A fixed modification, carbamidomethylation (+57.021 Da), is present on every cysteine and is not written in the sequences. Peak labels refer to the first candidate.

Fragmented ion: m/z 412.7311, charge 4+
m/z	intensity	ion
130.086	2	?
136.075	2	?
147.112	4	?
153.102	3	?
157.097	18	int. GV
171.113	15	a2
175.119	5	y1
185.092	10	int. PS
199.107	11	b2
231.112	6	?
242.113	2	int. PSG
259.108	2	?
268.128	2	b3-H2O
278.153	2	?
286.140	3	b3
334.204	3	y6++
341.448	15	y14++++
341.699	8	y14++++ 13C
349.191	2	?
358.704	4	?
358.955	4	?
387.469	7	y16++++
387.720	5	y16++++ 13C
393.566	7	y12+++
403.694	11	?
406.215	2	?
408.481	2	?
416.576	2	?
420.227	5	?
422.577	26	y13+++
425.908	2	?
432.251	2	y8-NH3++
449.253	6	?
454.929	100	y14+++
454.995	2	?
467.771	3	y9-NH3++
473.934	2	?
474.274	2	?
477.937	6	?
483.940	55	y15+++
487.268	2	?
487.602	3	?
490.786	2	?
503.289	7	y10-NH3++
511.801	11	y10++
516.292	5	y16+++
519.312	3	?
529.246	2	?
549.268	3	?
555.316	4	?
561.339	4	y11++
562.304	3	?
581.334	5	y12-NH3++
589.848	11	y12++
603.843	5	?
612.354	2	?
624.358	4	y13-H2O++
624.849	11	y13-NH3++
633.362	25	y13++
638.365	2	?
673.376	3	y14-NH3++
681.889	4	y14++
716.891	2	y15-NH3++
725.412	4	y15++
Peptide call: TPSPSGVAAGRPRPAAR - near certain
PTMs: none | Precursor mass error: -0.7 ppm | Matched intensity: 79% | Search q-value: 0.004 | Protein: Protein-lysine 6-oxidase (Lox, P28301) | Position in protein: 100-116 | Residues the ladder does not order: A8-R11, P12-A16

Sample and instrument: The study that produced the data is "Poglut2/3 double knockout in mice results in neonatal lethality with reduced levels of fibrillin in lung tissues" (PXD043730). The sample derives from Mus musculus. The protein sample was treated with trypsin for digestion. The instrument was Q Exactive, and the fragmentation method was HCD.